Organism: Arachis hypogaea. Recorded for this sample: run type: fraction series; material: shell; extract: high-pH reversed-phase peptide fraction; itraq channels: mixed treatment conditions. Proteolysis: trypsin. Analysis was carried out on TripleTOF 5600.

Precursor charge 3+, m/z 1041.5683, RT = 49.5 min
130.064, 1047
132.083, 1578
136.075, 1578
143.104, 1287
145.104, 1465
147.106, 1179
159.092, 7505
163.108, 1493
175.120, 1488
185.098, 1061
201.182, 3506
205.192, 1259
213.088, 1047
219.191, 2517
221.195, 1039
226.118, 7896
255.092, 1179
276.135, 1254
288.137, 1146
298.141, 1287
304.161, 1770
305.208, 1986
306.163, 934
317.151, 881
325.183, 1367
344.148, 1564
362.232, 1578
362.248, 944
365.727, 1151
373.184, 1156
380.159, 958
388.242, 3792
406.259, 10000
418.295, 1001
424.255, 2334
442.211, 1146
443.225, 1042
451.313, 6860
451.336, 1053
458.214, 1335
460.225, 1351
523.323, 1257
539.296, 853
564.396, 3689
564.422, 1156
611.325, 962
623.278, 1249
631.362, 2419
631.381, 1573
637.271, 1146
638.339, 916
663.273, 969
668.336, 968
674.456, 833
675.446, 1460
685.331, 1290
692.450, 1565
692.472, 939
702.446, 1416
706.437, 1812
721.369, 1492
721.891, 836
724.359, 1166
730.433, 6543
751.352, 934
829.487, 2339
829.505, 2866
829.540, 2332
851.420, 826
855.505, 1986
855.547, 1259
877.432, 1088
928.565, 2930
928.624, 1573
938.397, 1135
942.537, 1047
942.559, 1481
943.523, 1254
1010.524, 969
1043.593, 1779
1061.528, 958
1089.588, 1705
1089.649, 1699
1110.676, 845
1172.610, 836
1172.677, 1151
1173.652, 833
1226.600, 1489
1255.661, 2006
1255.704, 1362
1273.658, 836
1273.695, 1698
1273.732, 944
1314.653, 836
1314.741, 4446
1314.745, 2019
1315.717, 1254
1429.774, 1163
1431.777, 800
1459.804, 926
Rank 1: (itraq8)-TPQVVVDETWFSDPQFSYQLK(itraq8)
Conf.: 99%
Molecular formula: C131[13C]14H216N32[15N]2O42 | Mass error: +19.5 ppm | Bond coverage: 14 of 20 | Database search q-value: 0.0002 | Protein match: NAD-dependent epimerase/dehydratase domain-containing protein (Ahy_B03g067632, A0A445A7F0) | Location: 142-162 | Taxon: Arachis hypogaea | Order not shown by the fragments: P2-Q3, E8-T9, W10-S12, P14-F16
Assigned peaks:
mz,ion
136.075,imm(Y)
159.092,imm(W)
305.208,tag ion
325.183,internal-PQV
373.184,internal-PQF
406.259,b1
451.313,y1
523.323,internal-PQVVV
564.396,y2
623.278,internal-PQFSY
631.362,b3
675.446,y3-17
692.450,y3
730.433,b4
829.505,b5
855.505,y4
928.565,b6
942.559,y5
1043.593,b7
1255.704,b9-18
1273.695,b9
1314.741,y8
1429.774,y9